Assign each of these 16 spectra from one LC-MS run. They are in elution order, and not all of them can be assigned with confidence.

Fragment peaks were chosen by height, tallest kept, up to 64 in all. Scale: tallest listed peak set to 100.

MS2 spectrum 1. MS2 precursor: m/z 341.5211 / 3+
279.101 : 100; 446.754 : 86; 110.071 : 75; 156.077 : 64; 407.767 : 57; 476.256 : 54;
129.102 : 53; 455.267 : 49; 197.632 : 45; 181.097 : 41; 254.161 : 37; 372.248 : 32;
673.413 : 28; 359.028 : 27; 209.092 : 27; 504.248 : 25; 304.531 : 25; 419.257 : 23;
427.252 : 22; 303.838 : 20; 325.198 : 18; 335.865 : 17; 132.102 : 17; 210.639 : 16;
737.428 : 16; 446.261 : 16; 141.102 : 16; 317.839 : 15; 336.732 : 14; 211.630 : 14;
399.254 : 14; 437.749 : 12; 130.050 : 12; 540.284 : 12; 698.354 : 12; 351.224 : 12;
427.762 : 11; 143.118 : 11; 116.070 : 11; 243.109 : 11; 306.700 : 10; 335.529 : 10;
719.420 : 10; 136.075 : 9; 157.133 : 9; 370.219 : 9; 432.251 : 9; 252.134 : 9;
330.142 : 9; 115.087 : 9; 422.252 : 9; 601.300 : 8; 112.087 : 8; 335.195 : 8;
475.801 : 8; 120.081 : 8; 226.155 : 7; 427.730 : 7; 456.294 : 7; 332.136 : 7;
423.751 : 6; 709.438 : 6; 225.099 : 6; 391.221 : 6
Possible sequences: unknown

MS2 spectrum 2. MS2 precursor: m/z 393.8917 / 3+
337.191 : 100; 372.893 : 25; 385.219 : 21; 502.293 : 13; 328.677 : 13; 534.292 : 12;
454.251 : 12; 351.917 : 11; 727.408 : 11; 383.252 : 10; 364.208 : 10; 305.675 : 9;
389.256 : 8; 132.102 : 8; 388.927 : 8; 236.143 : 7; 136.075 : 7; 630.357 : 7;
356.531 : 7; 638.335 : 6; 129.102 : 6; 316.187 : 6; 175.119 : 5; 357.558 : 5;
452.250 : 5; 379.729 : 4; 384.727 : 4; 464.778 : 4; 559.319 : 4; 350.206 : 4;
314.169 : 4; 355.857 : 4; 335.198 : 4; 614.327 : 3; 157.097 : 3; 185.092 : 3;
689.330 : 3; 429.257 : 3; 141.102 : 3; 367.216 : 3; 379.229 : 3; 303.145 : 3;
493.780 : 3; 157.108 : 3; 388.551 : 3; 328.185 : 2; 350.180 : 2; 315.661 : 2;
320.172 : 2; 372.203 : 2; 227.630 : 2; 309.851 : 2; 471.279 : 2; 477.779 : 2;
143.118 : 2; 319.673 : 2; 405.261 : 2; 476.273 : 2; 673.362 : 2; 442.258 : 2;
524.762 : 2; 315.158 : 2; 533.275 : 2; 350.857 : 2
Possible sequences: unknown

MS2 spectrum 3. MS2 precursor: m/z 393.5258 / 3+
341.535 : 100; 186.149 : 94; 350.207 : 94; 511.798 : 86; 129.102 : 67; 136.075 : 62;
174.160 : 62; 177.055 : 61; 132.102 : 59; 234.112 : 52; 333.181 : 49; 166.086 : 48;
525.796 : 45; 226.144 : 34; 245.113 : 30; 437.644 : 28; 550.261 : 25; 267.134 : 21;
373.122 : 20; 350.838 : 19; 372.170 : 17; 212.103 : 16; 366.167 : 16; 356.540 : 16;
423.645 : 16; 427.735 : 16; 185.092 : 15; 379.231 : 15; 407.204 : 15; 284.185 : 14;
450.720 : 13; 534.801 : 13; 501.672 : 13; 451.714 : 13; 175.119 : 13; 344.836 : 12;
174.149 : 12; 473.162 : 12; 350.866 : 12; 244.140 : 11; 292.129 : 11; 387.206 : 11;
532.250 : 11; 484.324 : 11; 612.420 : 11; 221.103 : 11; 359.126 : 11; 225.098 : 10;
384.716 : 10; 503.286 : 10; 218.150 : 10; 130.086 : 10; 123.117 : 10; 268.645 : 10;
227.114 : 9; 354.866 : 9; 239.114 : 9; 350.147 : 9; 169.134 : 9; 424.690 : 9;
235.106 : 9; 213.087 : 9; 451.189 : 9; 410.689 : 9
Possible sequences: unassigned

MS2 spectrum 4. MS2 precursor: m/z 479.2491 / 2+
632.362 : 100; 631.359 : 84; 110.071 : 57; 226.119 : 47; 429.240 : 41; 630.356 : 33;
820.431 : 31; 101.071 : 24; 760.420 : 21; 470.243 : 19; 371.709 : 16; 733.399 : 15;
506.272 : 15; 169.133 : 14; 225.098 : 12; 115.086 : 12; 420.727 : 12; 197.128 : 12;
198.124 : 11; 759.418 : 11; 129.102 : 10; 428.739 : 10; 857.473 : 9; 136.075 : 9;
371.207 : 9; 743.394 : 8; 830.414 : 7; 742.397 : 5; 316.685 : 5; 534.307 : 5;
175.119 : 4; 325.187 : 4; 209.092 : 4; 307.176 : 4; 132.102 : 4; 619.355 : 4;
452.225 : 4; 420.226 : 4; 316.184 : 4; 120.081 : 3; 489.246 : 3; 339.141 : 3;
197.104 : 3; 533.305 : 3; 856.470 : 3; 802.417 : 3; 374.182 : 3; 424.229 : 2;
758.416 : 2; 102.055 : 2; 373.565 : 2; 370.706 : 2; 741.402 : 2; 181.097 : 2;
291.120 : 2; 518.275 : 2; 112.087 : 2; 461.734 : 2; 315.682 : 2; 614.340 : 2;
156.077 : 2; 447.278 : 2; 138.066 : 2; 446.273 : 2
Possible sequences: {"HSNIPFSR": "strong"}
Matched intensity: 24%
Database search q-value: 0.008
Species: Homo sapiens
Peak annotations:
m/z 110.07: imm H
m/z 820.43: y7+
m/z 470.24: precursor-H2O++
m/z 733.40: y6+
m/z 506.27: y4+
m/z 225.10: b2+
m/z 175.12: y1+
m/z 619.36: y5+
m/z 452.23: b4+
m/z 120.08: imm F
m/z 489.25: y4-NH3+
m/z 339.14: b3+
m/z 197.10: a2+
m/z 802.42: y7-H2O+
m/z 424.23: a4+
m/z 112.09: imm R-NH3
Apparently also in the isolation window: VPQPSGRTL, 2+, precursor 477.77. Ions: y1+ 132.10, b2+ 197.13, b3+ 325.19, y4+ 446.27, y5+ 533.31, y6+ 630.36, y7+ 758.42

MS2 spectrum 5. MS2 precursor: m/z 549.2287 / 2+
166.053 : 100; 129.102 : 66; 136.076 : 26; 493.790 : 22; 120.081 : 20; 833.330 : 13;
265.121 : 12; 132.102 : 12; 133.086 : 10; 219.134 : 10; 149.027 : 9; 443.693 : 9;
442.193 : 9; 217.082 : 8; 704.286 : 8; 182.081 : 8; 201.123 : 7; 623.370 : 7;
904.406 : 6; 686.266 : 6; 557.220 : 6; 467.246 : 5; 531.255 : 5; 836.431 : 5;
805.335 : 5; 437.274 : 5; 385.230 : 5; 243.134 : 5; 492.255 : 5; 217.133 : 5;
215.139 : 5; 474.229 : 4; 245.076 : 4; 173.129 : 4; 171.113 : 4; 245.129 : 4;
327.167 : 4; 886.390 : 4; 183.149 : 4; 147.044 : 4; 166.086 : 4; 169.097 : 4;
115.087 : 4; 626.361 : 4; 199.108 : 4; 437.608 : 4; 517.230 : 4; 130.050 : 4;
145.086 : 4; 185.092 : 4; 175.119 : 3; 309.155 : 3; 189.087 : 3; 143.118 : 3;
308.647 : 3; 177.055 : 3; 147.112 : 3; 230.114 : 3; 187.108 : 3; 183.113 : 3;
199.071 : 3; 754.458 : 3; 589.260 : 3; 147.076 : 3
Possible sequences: {"FPTQDDEVM(+15.99)": "strong"}
Matched intensity: 39%
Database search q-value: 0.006
Species: Homo sapiens
Peak annotations:
m/z 166.05: y1+
m/z 120.08: imm F
m/z 833.33: b7+
m/z 265.12: y2+
m/z 442.19: internal PTQD
m/z 704.29: b6+
m/z 201.12: y2-CH4SO+
m/z 686.27: internal PTQDDE
m/z 557.22: internal PTQDD
m/z 805.34: a7+
m/z 217.13: a2+
m/z 474.23: b4+
m/z 245.13: b2+
m/z 327.17: internal PTQ
m/z 517.23: precursor-CH4SO++
m/z 309.16: internal PTQ-H2O
m/z 589.26: b5+

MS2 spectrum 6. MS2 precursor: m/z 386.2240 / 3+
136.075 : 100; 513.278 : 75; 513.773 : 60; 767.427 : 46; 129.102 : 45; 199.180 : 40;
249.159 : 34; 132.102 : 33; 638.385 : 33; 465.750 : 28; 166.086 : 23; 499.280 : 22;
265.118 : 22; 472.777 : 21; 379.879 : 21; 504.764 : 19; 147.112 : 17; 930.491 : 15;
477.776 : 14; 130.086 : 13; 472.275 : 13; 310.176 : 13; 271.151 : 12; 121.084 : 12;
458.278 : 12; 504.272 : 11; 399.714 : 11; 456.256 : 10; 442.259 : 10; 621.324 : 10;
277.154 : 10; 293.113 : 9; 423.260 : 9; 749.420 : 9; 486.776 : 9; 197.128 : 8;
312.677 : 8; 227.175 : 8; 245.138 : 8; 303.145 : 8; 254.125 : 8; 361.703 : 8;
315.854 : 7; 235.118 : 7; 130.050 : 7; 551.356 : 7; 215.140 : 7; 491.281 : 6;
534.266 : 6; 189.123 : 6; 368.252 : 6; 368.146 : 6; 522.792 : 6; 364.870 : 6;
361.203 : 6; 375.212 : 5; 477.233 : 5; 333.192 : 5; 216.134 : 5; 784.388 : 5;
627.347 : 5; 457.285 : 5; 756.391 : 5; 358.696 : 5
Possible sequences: {"LLYESKLYK": "very strong"}
Matched intensity: 52%
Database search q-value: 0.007
Species: Homo sapiens
Peak annotations:
m/z 136.08: imm Y
m/z 513.77: y8-NH3++
m/z 767.43: y6+
m/z 129.10: y1-H2O+
m/z 199.18: a2+
m/z 249.16: internal LY-CO
m/z 638.39: y5+
m/z 465.75: y7++
m/z 265.12: internal YE-CO
m/z 147.11: y1+
m/z 930.49: y7+
m/z 130.09: y1-NH3+
m/z 310.18: y2+
m/z 277.15: internal LY
m/z 293.11: internal YE
m/z 423.26: y3+
m/z 749.42: y6-H2O+
m/z 227.18: b2+
m/z 551.36: y4+
m/z 375.21: y6-H2O++
m/z 216.13: internal SK

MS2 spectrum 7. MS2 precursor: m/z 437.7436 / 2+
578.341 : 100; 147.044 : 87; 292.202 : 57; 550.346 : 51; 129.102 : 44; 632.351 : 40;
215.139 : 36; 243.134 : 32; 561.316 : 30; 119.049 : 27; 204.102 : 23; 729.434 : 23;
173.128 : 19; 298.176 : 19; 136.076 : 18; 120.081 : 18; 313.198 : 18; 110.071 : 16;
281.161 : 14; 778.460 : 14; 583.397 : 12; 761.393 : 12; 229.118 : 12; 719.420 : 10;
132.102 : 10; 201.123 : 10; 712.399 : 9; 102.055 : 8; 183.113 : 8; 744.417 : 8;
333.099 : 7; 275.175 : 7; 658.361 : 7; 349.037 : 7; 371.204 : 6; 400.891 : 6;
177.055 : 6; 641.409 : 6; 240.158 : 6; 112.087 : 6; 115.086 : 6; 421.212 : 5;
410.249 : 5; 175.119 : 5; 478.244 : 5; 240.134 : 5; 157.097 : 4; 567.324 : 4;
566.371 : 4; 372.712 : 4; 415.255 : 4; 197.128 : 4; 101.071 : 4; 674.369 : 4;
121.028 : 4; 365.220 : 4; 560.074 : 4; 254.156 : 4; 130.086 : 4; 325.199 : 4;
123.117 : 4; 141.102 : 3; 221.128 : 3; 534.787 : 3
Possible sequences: none found

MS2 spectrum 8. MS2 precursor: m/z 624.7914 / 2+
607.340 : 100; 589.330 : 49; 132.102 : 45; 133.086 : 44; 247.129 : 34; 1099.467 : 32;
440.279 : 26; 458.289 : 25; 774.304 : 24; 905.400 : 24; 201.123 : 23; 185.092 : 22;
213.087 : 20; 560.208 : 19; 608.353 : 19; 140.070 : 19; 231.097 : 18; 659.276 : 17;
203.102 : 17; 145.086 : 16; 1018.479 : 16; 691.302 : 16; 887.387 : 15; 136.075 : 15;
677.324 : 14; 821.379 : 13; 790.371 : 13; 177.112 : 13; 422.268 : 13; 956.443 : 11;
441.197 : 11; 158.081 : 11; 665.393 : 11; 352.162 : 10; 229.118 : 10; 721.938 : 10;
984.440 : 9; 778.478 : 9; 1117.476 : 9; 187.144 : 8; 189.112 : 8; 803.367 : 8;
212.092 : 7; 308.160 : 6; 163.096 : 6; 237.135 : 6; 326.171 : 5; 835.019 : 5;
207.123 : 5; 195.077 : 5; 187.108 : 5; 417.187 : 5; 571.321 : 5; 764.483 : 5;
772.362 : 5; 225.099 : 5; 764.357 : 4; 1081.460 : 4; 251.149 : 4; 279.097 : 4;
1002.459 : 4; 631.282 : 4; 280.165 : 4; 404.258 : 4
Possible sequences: {"ETIDVHSGYDI": "very strong"}
Matched intensity: 38%
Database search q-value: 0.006
Species: Homo sapiens
Peak annotations:
m/z 132.10: y1+
m/z 247.13: y2+
m/z 1099.47: b10-H2O+
m/z 905.40: y8+
m/z 213.09: b2-H2O+
m/z 231.10: b2+
m/z 203.10: a2+
m/z 1018.48: y9+
m/z 691.30: y6+
m/z 887.39: y8-H2O+
m/z 136.08: imm Y
m/z 677.32: b6-H2O+
m/z 821.38: b8-H2O+
m/z 790.37: y7+
m/z 441.20: b4-H2O+
m/z 352.16: internal DVH
m/z 229.12: y2-H2O+
m/z 984.44: b9-H2O+
m/z 1117.48: b10+
m/z 326.17: b3-H2O+
m/z 772.36: y7-H2O+
m/z 764.36: b7-H2O+
m/z 1002.46: b9+

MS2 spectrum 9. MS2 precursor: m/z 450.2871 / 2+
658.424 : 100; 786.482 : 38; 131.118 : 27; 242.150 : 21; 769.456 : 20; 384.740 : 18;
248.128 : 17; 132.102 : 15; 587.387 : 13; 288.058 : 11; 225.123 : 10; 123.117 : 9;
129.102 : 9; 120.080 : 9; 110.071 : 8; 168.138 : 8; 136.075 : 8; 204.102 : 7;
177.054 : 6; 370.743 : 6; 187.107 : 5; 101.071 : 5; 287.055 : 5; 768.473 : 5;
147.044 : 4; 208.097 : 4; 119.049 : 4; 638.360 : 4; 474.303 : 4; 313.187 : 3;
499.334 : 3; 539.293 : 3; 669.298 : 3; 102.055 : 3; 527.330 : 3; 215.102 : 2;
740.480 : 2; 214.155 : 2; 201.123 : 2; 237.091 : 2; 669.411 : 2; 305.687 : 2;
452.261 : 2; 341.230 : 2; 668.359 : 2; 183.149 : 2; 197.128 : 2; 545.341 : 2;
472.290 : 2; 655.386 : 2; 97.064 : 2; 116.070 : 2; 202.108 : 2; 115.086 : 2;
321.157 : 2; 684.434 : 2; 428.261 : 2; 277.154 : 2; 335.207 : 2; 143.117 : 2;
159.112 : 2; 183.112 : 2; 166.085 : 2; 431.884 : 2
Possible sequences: {"IQALRSVL": "strong"}
Matched intensity: 57%
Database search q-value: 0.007
Species: Homo sapiens
Peak annotations:
m/z 658.42: y6+
m/z 786.48: y7+
m/z 242.15: b2+
m/z 769.46: y7-NH3+
m/z 384.74: b7++
m/z 132.10: y1+
m/z 587.39: y5+
m/z 225.12: b2-NH3+
m/z 187.11: internal SV
m/z 101.07: imm Q
m/z 768.47: b7+
m/z 474.30: y4+
m/z 313.19: b3+
m/z 740.48: a7+
m/z 214.16: a2+
m/z 341.23: internal ALR
m/z 428.26: internal ALRS
m/z 335.21: b6++
m/z 159.11: internal SV-CO

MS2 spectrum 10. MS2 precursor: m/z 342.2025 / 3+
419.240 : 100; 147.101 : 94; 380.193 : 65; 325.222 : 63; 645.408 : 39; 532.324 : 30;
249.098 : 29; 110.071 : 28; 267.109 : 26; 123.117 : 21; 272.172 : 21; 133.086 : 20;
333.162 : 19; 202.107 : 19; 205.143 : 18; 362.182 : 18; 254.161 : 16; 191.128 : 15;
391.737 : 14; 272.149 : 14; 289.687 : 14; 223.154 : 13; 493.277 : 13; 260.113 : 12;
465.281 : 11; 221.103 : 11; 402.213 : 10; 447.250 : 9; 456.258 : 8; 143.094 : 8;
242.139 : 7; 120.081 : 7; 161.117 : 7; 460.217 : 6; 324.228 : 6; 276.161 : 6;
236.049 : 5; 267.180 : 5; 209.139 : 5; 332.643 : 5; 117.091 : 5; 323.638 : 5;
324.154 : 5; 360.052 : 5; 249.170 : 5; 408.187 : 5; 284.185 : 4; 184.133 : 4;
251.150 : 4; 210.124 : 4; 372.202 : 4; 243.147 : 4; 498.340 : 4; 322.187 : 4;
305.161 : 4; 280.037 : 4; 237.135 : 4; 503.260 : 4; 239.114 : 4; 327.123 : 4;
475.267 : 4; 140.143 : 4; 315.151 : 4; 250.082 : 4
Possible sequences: {"LEHIIPRF": "very strong"}
Matched intensity: 40%
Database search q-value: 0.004
Species: Homo sapiens
Peak annotations:
m/z 419.24: y3+
m/z 380.19: b3+
m/z 645.41: y5+
m/z 532.32: y4+
m/z 110.07: imm H
m/z 362.18: b3-H2O+
m/z 391.74: y6++
m/z 493.28: b4+
m/z 465.28: a4+
m/z 402.21: y3-NH3+
m/z 447.25: y7-H2O++
m/z 456.26: y7++
m/z 120.08: imm F
m/z 324.23: internal IIP
m/z 210.12: y3++
m/z 322.19: y2+
m/z 305.16: y2-NH3+
m/z 475.27: b4-H2O+

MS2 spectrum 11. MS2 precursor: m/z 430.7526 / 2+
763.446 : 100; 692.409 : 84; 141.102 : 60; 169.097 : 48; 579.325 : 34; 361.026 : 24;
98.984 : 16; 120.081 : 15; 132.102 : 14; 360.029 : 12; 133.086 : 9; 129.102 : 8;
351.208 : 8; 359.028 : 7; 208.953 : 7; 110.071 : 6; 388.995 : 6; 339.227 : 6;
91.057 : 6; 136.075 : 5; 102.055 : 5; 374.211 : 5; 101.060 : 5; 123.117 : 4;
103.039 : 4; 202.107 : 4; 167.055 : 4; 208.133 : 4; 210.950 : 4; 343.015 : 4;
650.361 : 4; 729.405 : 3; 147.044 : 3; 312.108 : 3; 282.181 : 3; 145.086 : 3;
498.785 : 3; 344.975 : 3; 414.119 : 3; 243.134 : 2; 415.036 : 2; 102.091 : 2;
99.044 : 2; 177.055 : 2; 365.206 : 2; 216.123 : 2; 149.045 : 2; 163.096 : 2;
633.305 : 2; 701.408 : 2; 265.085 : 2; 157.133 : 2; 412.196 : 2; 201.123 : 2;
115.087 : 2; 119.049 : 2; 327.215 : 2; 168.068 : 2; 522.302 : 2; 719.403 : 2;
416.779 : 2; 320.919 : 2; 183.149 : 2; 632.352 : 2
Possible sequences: {"PALGRSFL": "strong"}
Matched intensity: 62%
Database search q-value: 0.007
Species: Homo sapiens
Peak annotations:
m/z 763.45: y7+
m/z 692.41: y6+
m/z 141.10: a2+
m/z 169.10: b2+
m/z 579.33: y5+
m/z 120.08: imm F
m/z 132.10: y1+
m/z 729.41: b7+
m/z 282.18: b3+
m/z 365.21: b7++
m/z 701.41: a7+
m/z 327.22: internal LGR
m/z 522.30: y4+

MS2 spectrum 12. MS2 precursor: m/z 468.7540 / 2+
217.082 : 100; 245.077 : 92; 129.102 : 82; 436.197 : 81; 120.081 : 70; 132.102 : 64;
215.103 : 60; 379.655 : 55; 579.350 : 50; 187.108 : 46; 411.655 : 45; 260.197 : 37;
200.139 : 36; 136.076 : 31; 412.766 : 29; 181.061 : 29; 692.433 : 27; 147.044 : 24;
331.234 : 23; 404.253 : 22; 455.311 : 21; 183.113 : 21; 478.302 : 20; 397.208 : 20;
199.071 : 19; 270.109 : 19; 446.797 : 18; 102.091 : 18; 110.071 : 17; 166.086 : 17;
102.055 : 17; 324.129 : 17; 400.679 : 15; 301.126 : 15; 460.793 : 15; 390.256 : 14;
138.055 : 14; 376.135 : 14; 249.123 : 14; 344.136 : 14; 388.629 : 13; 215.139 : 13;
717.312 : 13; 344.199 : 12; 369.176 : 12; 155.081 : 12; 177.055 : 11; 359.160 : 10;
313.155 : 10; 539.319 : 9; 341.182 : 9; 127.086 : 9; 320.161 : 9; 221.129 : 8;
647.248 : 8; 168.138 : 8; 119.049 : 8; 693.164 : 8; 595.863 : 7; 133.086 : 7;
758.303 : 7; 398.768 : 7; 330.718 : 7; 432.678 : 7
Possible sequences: {"DEITFAKL": "very strong"}
Matched intensity: 32%
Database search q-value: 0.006
Species: Homo sapiens
Peak annotations:
m/z 217.08: a2+
m/z 245.08: b2+
m/z 120.08: imm F
m/z 132.10: y1+
m/z 579.35: y5+
m/z 260.20: y2+
m/z 692.43: y6+
m/z 331.23: y3+
m/z 478.30: y4+
m/z 102.06: imm E
m/z 320.16: internal TFA

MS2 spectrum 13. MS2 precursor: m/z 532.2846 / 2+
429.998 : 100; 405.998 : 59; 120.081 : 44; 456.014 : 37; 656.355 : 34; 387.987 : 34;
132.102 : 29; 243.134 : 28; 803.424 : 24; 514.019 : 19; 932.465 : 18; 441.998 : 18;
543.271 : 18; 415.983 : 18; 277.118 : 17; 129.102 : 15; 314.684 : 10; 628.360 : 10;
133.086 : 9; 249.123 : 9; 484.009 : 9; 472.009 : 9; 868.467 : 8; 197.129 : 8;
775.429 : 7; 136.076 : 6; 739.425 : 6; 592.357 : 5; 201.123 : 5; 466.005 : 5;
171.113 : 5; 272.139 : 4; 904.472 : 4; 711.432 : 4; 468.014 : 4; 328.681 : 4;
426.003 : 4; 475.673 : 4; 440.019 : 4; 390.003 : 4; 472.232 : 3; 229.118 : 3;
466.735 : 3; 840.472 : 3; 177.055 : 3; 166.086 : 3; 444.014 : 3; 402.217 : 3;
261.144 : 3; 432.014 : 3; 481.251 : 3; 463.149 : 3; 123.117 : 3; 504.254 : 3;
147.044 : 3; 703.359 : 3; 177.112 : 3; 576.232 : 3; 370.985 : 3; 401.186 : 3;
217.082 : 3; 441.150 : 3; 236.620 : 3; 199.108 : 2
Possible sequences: {"RPAM(+15.99)AIFEL": "moderate"}
Peak annotations:
m/z 120.08: imm F
m/z 656.36: b6+
m/z 132.10: y1+
m/z 243.13: y2-H2O+
m/z 803.42: b7+
m/z 932.47: b8+
m/z 543.27: b5+
m/z 628.36: a6+
m/z 868.47: b8-CH4SO+
m/z 775.43: a7+
m/z 739.43: b7-CH4SO+
m/z 592.36: b6-CH4SO+
m/z 272.14: b5++
m/z 904.47: a8+
m/z 328.68: b6++
m/z 472.23: b4+
m/z 466.74: b8++
m/z 402.22: b7++
m/z 261.14: y2+
m/z 236.62: b4++

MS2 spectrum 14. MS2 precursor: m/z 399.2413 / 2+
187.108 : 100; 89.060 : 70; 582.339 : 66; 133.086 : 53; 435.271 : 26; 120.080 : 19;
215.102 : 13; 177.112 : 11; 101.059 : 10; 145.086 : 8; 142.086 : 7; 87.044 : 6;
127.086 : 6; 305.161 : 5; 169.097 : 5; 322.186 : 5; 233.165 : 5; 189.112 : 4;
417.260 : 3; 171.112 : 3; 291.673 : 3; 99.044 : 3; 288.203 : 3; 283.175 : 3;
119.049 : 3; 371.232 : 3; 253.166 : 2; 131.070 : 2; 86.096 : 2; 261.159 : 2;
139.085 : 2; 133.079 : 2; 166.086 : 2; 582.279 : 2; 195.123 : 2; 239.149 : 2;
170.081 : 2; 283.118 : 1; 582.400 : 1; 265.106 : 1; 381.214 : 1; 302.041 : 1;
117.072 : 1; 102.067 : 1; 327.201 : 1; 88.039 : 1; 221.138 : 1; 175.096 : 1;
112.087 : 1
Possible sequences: no peptide assigned

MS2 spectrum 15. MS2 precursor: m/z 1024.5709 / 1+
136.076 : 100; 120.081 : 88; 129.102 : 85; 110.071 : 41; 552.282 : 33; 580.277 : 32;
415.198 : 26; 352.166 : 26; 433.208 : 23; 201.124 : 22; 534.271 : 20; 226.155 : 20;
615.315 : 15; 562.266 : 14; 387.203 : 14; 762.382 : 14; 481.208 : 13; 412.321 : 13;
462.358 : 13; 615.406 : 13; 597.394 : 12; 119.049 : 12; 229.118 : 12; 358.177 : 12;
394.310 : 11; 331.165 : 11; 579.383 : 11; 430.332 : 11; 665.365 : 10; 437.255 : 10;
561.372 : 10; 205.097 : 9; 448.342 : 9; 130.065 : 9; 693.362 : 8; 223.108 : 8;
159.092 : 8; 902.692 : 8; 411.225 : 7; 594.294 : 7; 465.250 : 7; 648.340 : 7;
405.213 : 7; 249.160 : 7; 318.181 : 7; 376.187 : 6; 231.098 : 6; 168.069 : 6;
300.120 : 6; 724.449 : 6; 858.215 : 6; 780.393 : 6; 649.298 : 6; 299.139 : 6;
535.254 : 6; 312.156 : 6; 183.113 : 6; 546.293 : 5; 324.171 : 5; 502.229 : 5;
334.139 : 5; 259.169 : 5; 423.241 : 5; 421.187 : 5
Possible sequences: {"EVFGFISLL": "strong"}
Matched intensity: 36%
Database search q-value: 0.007
Species: Homo sapiens
Peak annotations:
m/z 120.08: imm F
m/z 552.28: a5+
m/z 580.28: b5+
m/z 415.20: b4-H2O+
m/z 352.17: internal FGF
m/z 433.21: b4+
m/z 201.12: a2+
m/z 562.27: b5-H2O+
m/z 762.38: b7-H2O+
m/z 229.12: b2+
m/z 665.37: a6+
m/z 693.36: b6+
m/z 465.25: internal FGFI
m/z 405.21: a4+
m/z 318.18: internal GFI
m/z 376.19: b3+
m/z 780.39: b7+

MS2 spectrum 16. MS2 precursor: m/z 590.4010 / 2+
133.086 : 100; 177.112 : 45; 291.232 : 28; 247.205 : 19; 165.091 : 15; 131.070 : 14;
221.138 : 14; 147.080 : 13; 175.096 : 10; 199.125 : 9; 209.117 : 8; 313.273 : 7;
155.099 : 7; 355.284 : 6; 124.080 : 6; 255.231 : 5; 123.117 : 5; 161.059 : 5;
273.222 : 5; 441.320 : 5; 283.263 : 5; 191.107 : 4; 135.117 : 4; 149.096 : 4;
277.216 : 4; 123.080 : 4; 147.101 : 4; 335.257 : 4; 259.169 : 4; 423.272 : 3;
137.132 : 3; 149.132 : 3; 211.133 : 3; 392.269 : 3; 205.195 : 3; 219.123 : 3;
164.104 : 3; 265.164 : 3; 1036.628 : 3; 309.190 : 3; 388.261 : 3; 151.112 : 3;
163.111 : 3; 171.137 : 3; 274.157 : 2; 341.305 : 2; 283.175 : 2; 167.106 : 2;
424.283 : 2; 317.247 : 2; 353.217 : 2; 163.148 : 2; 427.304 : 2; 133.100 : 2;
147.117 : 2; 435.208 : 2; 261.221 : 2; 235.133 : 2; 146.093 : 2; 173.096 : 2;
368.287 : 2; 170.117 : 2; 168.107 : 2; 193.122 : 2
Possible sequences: no reliable match

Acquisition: This one is from Homo sapiens. Experimental condition: strain: LP-1; material: cell line MHC class I immunopeptides; extract: 35% acetonitrile C18 elution. The workflow contained no protease digestion step. MS/MS on Q Exactive, fragmentation by HCD.